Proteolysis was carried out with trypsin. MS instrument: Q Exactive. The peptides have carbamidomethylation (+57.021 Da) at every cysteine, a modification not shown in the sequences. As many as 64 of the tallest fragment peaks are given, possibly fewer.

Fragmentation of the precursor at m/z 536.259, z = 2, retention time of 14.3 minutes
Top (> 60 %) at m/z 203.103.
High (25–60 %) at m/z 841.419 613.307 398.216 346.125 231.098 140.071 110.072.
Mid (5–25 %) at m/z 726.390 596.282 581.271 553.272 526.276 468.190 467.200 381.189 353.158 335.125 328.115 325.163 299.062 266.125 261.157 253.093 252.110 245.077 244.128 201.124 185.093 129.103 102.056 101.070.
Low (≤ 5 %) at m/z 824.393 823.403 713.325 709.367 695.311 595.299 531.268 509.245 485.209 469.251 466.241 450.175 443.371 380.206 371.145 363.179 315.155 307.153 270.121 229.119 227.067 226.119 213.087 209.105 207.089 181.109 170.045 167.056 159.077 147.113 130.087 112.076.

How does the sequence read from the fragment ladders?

Precursor m/z 536.259 at 2+ works out to 1070.503 Da neutral mass.

y ladder from the C-terminus, baseline water + proton = 19.018:
y1 147.113: +128.095 = K
y2 261.157: +114.044 = N
y3 398.216: +137.059 = H
y4 469.251: +71.035 = A
y5 526.276: +57.025 = G
y6 613.307: +87.031 = S
y7 726.390: +113.083 = L/I
y8 841.419: +115.029 = D
Subtracting the last y ion from MH+: 230.09 = tentatively E + T, or M + V, order unknown

Starting from a proton (1.007), the b series reads from the N-terminus:
b2 231.098: +230.091 = tentatively E + T, or M + V, order unknown
b3 346.125: +115.027 = D

From these steps alone: [230.091 Da]DLSGAHNK. L stands for leucine or isoleucine, which have the same mass.

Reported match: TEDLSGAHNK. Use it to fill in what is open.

230.091 Da is TE, whose residues add up to 230.090.
Its calculated mass is 1070.499 Da, and the precursor gives 1070.503.

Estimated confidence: 0.99
Peak annotations:
102.056  immonium E
110.072  immonium H
129.103  y1-18
130.087  y1-17
147.113  y1
181.109  internal AH-28
201.124  internal LS
203.103  a2
209.105  internal AH
213.087  b2-18
227.067  internal ED-18
229.119  internal DL
231.098  b2
244.128  y2-17
245.077  internal ED
252.110  internal HN
261.157  y2
266.125  internal GAH
307.153  y6^2
328.115  b3-18
346.125  b3
353.158  internal SGAH
380.206  y3-18
381.189  y3-17
398.216  y3
469.251  y4
509.245  y5-17
526.276  y5
595.299  y6-18
596.282  y6-17
613.307  y6
709.367  y7-17
726.390  y7
823.403  y8-18
824.393  y8-17
841.419  y8